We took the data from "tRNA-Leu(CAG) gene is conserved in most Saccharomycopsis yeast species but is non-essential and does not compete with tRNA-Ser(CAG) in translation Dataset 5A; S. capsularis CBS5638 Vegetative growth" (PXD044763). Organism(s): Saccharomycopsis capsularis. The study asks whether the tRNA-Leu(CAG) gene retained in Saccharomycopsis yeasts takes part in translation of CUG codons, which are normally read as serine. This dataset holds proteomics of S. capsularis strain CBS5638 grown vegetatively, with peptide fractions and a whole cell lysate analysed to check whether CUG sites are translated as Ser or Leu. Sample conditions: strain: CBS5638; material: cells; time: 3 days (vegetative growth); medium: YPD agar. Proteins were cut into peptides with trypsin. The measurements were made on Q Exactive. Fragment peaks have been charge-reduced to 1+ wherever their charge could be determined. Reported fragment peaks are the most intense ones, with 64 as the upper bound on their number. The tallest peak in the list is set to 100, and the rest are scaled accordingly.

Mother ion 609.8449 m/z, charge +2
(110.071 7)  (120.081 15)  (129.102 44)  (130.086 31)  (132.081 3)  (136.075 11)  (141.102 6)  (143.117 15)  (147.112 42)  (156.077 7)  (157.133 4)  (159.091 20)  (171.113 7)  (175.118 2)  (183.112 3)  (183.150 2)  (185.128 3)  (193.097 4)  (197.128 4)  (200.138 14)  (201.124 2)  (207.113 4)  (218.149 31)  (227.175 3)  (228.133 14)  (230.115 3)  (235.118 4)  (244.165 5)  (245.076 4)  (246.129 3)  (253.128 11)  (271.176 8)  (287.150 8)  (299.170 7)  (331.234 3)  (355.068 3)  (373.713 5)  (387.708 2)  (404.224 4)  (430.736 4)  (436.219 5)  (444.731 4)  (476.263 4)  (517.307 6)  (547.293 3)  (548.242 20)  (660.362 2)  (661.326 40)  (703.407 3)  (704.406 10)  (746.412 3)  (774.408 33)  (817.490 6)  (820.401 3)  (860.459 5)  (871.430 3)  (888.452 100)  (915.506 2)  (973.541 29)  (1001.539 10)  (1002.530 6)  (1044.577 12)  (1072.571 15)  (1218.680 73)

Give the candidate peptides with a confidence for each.
FREDLINIAK 0.99

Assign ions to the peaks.
imm(F) (120.081); y1-H2O (129.102); y1-NH3 (130.086); y1 (147.112); int. IA-CO (157.133); int. IA (185.128); y2-H2O (200.138); y2-NH3 (201.124); y2 (218.149); int. LI (227.175); int. IN (228.133); int. ED (245.076); b2-NH3 (287.150); int. NIA (299.170); y3 (331.234); b6²⁺ (387.708); b7-NH3²⁺ (436.219); b7²⁺ (444.731); b4 (548.242); b5 (661.326); a6 (746.412); b6 (774.408); a7 (860.459); b7-NH3 (871.430); b7 (888.452); y8 (915.506); a8 (973.541); b8 (1001.539); a9 (1044.577); b9 (1072.571); parent (1218.680)